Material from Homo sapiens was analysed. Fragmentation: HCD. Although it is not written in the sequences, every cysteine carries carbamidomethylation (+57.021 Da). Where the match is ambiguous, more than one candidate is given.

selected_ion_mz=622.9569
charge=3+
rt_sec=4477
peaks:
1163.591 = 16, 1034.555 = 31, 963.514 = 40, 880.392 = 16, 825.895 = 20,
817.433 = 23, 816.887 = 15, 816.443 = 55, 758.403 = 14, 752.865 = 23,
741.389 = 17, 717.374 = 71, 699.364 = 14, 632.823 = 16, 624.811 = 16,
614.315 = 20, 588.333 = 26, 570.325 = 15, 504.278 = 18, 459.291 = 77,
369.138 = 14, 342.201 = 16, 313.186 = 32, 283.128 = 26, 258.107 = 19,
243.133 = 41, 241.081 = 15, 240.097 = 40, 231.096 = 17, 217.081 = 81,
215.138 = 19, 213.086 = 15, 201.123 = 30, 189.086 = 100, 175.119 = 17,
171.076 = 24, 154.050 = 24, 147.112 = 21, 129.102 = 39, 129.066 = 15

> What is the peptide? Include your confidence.
SEEQETEAFVEEPSKK
Conf.: 99%

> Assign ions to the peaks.
  189.086 a2
  217.081 b2
  459.291 y4
  717.374 y6
  816.443 y7
  240.097 int EQ-H2O
  963.514 y8
  129.102 y1-H2O
  313.186 int PSK
  1034.555 y9
  588.333 y5
  752.865 y13-NH3++
  147.112 y1
  825.895 y14++
  258.107 int EQ
  231.096 int ET
  632.823 y11++
  1163.591 y10
  816.887 y14-H2O++
  570.325 y5-H2O
  213.086 int ET-H2O
  699.364 y6-H2O